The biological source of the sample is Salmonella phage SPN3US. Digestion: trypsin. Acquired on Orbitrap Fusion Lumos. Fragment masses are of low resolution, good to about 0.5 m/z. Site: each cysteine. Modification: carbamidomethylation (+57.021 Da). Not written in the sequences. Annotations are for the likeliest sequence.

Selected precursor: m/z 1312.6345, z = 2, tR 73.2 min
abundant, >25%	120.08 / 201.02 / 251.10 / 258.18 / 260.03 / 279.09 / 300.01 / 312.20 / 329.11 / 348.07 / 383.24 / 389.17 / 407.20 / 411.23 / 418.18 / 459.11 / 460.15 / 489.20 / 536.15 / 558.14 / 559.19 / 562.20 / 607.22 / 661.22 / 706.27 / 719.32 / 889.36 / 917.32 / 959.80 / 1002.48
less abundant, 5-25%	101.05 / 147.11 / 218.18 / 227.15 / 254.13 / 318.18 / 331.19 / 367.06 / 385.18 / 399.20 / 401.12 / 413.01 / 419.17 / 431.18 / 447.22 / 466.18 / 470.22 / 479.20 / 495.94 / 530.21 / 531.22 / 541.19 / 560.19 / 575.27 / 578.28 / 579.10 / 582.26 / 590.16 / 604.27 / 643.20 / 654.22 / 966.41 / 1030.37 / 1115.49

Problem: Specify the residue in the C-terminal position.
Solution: K, that is, lysine.

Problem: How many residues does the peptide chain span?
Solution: 26 residues in total.

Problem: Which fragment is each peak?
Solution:
889.36 → y(9)
607.22 → b(5)
1002.48 → y(10)
407.20 → b(3)
251.10 → a(2)
536.15 → b(4)
959.80 → y(20)^2
279.09 → b(2)
418.18 → y(4)
706.27 → b(6)
489.20 → y(5)
719.32 → y(7)
389.17 → b(3)-H2O
201.02 → y(2)-NH3
590.16 → b(5)-NH3
579.10 → a(5)
218.18 → y(2)
604.27 → y(6)
331.19 → y(3)
147.11 → y(1)
1115.49 → y(11)

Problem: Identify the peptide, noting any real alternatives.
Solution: FMQEAVPEGTGGM[Oxidation]SAIIGLDDASIAK
Probability: 0.99